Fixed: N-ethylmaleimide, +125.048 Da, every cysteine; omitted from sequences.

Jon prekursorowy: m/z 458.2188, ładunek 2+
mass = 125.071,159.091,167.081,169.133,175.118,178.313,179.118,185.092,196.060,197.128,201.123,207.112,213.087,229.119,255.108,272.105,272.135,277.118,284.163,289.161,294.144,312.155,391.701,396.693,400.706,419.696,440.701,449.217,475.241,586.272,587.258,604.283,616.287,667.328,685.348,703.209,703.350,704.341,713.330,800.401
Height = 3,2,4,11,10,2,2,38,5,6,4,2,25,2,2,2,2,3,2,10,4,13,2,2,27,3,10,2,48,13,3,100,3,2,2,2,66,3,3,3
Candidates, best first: {"DPVEWNR": "99%"}
Modified residues: none | Chemical formula: C40H58N12O13 | Intensity explained: 88% | Backbone bonds with an ion: 6 of 6 | Precursor neutral mass: 914.423 Da | Order not shown by the fragments: none
Matched peaks: 159.091 immonium W, 169.133 internal PV-CO, 175.118 y(1), 185.092 a(2), 197.128 internal PV, 201.123 internal VE-CO, 213.087 b(2), 229.119 internal VE, 272.135 y(2)-NH3, 284.163 a(3), 289.161 y(2), 294.144 b(3)-H2O, 312.155 b(3), 391.701 y(6)-H2O++, 400.706 y(6)++, 449.217 p-H2O++, 475.241 y(3), 586.272 y(4)-H2O, 587.258 y(4)-NH3, 604.283 y(4), 703.350 y(5), 800.401 y(6)

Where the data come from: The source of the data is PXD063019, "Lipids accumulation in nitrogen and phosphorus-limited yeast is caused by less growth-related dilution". Organisms in this study: Yarrowia lipolytica and Rhodotorula toruloides. Cryomilled cells lysed in SDS, reduced, NEM-alkylated, methanol-chloroform precipitated, UPS2 spiked, LysC/trypsin digested, medium-pH reverse-phase fractionated into 24 fractions; label-free DDA on nLC-1200 with Orbitrap Fusion Lumos, 90-min gradient. Recorded for this sample: strain: IFO0880; material: cells; method: label-free data-dependent acquisition, Orbitrap Fusion Lumos. Cleavage enzyme: trypsin. Fragmentation mode: HCD.